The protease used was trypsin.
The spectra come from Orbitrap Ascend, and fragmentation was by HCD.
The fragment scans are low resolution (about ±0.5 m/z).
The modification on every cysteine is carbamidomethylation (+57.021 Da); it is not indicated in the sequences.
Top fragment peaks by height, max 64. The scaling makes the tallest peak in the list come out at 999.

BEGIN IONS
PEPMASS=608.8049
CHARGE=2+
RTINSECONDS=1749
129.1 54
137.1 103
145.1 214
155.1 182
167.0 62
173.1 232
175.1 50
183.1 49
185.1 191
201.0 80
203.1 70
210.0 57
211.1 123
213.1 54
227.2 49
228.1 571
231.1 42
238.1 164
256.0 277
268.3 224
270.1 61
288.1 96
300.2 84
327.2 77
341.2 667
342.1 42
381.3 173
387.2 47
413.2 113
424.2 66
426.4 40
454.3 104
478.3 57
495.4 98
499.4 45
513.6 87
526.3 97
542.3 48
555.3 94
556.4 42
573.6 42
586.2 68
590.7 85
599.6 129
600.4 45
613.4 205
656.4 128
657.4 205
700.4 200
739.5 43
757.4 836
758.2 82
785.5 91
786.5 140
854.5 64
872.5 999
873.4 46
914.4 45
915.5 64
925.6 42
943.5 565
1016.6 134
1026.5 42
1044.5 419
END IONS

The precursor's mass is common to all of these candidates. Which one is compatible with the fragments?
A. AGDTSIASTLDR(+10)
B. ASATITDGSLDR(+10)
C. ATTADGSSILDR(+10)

Select C (ATTADGSSILDR(+10)).

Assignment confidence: almost certain, 99%
Assigned peaks: 145.1 a2 | 155.1 b2-H2O | 173.1 b2 | 185.1 y1 | 300.2 y2 | 327.2 b4-H2O | 413.2 y3 | 526.3 y4 | 586.2 b7-H2O | 599.6 precursor-H2O^2 | 613.4 y5 | 700.4 y6 | 739.5 y7-H2O | 757.4 y7 | 854.5 y8-H2O | 872.5 y8 | 873.4 y8+i | 925.6 y9-H2O | 943.5 y9 | 1026.5 y10-H2O | 1044.5 y10